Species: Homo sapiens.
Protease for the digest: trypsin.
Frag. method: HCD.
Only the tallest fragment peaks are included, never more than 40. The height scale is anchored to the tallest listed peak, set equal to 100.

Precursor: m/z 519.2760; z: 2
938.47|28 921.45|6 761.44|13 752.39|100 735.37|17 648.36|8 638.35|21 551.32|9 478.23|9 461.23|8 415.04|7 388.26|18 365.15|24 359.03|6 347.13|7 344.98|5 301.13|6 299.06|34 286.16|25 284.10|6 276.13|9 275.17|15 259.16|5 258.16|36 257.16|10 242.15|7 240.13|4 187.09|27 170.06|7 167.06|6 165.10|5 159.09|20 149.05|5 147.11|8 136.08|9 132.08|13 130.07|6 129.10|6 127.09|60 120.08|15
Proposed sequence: VWNSYLQK (near certain, 99%)
Elemental formula: C49H72N12O13 | Theoretical neutral mass: 1036.5342 Da | Share of listed intensity explained: 62% | Cleavages seen: 7 of 7 | Protein's organism: Homo sapiens | Neutral mass: 1036.537 Da
Fragment matches:
147.11  y1
275.17  y2
388.26  y3
551.32  y4
638.35  y5
752.39  y6
938.47  y7
286.16  b2
129.10  y1-H2O
257.16  y2-H2O
735.37  y6-NH3
921.45  y7-NH3
461.23  y7-NH3++
258.16  a2
242.15  internal LQ
301.13  internal WN
347.13  internal NSY-H2O
365.15  internal NSY
478.23  internal NSYL
136.08  imm(Y)
159.09  imm(W)